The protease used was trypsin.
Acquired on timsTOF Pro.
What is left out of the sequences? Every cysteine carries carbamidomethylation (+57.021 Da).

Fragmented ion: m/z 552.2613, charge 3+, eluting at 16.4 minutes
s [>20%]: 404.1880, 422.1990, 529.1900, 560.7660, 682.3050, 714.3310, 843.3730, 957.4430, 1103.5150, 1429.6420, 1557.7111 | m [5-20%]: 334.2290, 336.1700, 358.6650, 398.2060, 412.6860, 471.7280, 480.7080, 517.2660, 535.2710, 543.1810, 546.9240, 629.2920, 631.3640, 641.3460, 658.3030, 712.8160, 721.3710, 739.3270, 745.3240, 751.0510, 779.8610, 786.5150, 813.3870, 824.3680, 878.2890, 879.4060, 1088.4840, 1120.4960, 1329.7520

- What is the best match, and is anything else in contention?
  PQTAHYGSVYFGDGR
Confidence: very strong
Lower-ranked matches: none

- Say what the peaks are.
  404.1880  y4
714.3310  y6
813.3870  y7
957.4430  y9
1120.4960  y10
560.7660  y10++
629.2920  y11++
1429.6420  y13
1557.7111  y14
398.2060  b4
535.2710  b5
824.3680  b8-H2O
412.6860  b8-H2O++

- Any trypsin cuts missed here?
  None.

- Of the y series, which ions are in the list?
  y4, y6, y7, y9, y10, y11, y13 and y14.

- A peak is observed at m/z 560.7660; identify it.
  The m/z 560.7660 peak is y10++, meaning the last 10 residues (YGSVYFGDGR), charge 2+.